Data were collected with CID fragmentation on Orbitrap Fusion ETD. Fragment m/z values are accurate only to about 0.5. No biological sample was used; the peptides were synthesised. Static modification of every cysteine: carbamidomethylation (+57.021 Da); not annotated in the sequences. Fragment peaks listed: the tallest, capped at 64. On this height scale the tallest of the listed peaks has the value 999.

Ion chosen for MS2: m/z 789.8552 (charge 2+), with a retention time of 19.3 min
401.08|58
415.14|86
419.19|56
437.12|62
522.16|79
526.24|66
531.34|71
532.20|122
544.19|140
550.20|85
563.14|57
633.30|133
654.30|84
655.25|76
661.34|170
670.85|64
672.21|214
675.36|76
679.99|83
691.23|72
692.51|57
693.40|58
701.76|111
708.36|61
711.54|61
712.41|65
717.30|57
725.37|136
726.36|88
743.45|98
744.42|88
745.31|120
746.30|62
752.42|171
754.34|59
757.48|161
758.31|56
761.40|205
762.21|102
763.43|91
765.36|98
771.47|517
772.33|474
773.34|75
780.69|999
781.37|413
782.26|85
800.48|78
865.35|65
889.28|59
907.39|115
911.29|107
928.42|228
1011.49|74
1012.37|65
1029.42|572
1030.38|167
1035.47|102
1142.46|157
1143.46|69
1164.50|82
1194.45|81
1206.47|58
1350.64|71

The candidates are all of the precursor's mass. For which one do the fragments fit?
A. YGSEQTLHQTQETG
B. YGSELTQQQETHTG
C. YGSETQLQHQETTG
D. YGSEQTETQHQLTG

B - YGSELTQQQETHTG. Number of matched b and y ions: 8 for A, 17 for B, 10 for C and 6 for D.

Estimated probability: 99%
Assigned peaks: y4 = 415.14 | y5 = 544.19 | y6 = 672.21 | y8 = 928.42 | y9 = 1029.42 | y10 = 1142.46 | y12^2 = 679.99 | y13^2 = 708.36 | b4 = 437.12 | b5 = 550.20 | b8 = 907.39 | b9 = 1035.47 | b10 = 1164.50 | b12^2 = 701.76 | b13^2 = 752.42 | y5-H2O = 526.24 | y6-H2O = 654.30 | y8-NH3 = 911.29 | y9-H2O = 1011.49 | b4-H2O = 419.19 | b5-H2O = 532.20 | b6-H2O = 633.30 | b7-H2O = 761.40 | b8-H2O = 889.28 | a5 = 522.16 | prec-H2O^2 = 780.69 | b7-H2O 13C = 762.21 | y9 13C = 1030.38 | y10 13C = 1143.46